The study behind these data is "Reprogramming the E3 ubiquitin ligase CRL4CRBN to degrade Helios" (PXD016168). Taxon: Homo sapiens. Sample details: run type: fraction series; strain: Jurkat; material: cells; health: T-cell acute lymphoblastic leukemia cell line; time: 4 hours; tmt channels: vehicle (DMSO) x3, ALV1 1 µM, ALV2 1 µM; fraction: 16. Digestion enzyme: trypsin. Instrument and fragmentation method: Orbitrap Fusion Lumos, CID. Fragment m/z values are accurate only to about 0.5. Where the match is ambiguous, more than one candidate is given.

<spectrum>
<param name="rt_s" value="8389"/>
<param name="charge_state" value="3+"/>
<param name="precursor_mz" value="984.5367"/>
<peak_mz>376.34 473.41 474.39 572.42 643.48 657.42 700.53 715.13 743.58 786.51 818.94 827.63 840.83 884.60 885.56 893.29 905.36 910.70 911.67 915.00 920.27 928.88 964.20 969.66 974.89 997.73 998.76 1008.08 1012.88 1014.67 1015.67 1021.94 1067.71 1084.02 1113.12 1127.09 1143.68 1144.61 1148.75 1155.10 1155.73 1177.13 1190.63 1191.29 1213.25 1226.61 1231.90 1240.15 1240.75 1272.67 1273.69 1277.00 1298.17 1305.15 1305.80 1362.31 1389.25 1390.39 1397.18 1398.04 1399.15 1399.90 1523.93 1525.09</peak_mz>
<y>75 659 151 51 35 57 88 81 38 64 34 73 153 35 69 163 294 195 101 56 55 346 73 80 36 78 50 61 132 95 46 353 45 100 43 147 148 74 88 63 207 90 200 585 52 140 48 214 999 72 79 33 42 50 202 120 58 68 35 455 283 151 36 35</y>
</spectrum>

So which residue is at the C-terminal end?
K, that is, lysine.

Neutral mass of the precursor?
The expression (m/z − 1.00728) × 3 evaluates to 2950.588 Da.

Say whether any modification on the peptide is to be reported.
Yes, namely a TMT 6/10/11-plex tag on the N-terminus and a TMT 6/10/11-plex tag on K24.

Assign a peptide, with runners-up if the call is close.
[+229.1629]-LGQEEVEEERGPAMAVSPLGAVPK[+229.1629]
Posterior probability: 0.99

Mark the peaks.
376.34 -> y1; 473.41 -> y2; 474.39 -> y2+i; 572.42 -> y3; 643.48 -> y4; 657.42 -> b4; 700.53 -> y5; 715.13 -> b10^2; 743.58 -> b11^2; 786.51 -> b5; 827.63 -> b13^2; 840.83 -> y15^2; 885.56 -> b6; 893.29 -> b14^2; 905.36 -> y16^2; 910.70 -> y7; 911.67 -> y7+i; 928.88 -> b15^2; 997.73 -> y8; 998.76 -> y8+i; 1012.88 -> b17-H2O^2; 1014.67 -> b7; 1015.67 -> b7+i; 1021.94 -> b17^2; 1084.02 -> y19^2; 1143.68 -> b8; 1144.61 -> b8+i; 1155.10 -> b20^2; 1190.63 -> b21^2; 1240.15 -> b22^2; 1272.67 -> b9; 1277.00 -> y22^2; 1305.15 -> y23^2; 1523.93 -> y14; 1525.09 -> y14+i

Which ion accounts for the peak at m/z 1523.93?
m/z 1523.93 is due to y14, that is, the last 14 residues (GPAMAVSPLGAVPK), charge 1+.

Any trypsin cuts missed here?
Total missed: 1 (after R10).

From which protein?
Peroxisomal leader peptide-processing protease (TYSND1, Q2T9J0), residues 192 to 215.

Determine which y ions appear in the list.
y1, y2, y3, y4, y5, y7, y8, y14, y15, y16, y19, y22 and y23.